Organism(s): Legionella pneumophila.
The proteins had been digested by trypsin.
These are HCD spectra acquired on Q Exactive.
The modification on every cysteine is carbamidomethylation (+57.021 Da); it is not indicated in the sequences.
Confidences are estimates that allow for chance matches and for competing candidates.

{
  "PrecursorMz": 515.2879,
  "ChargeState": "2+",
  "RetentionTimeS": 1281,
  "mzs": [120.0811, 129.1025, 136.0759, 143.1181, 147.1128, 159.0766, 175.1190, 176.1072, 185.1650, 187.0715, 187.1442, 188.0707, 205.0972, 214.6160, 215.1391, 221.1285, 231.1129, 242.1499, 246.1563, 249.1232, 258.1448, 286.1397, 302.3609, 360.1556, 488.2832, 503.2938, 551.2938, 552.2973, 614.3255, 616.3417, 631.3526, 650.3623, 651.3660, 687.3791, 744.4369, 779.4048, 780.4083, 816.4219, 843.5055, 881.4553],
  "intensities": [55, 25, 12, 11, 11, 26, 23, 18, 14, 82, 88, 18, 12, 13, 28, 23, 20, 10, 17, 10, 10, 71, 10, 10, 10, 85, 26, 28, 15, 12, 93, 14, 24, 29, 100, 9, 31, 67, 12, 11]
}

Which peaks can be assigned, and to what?
a2+ = 159.0766, y1+ = 175.1190, b2+ = 187.0715, int(LQ) = 242.1499, y2+ = 246.1563, a3+ = 258.1448, b3+ = 286.1397, y5+ = 503.2938, y6-NH3+ = 614.3255, y6+ = 631.3526, y7+ = 744.4369, y8+ = 843.5055

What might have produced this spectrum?
DAVLQGSLAR (secure, 99%)

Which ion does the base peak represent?
m/z 744.4369 is y7+: the last 7 residues (LQGSLAR), charge 1+.

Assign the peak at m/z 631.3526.
m/z 631.3526 is due to y6+, that is, the last 6 residues (QGSLAR), charge 1+.

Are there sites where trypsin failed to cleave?
It has none.